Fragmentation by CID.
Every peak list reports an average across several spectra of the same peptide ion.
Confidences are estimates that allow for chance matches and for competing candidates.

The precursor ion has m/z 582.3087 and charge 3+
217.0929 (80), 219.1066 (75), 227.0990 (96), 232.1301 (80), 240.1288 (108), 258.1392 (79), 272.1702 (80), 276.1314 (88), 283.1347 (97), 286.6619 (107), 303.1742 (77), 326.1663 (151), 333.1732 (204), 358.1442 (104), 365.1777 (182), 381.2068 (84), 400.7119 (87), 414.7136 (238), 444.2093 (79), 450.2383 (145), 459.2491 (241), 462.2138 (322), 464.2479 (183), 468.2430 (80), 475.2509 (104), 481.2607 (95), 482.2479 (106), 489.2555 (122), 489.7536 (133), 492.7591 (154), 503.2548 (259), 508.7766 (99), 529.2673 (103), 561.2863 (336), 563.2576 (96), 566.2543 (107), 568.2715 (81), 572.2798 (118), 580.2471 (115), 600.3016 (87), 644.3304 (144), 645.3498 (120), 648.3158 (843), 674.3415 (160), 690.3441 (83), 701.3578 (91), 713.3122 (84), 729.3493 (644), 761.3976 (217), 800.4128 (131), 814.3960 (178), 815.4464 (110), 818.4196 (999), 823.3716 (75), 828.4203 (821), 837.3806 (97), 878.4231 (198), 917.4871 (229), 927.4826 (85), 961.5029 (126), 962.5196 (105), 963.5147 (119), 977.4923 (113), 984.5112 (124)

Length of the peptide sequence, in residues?
The peptide is 16 residues long.

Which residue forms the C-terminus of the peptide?
K, that is, lysine.

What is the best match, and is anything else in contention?
- KTSWPEVVGLSVEDAK (0.99)

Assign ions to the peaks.
y8 (818.42) | y6 (648.32) | b7 (828.42) | b6 (729.35) | y5 (561.29) | y4 (462.21) | b4 (503.25) | y9^2+ (459.25) | b7^2+ (414.71) | y9 (917.49) | y7 (761.40) | y3 (333.17) | b8^2+ (464.25) | b6^2+ (365.18) | b9^2+ (492.76) | int. PEV (326.17) | y9-H2O^2+ (450.24) | y8-H2O (800.41) | b9 (984.51) | int. GLS-H2O (240.13) | y10^2+ (508.78) | int. PE (227.10) | a6 (701.36) | y8-H2O^2+ (400.71) | b5 (600.30) | b8 (927.48) | y7^2+ (381.21) | int. GLS (258.14) | y4-H2O (444.21)

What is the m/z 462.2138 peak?
The signal at m/z 462.2138 corresponds to y4, namely the last 4 residues (EDAK), charge 1+.

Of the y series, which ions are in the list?
y3, y4, y5, y6, y7, y8, y9 and y10.

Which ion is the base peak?
m/z 818.4196 is labelled y8, which refers to the last 8 residues (GLSVEDAK), charge 1+.

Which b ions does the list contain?
b4, b5, b6, b7, b8 and b9.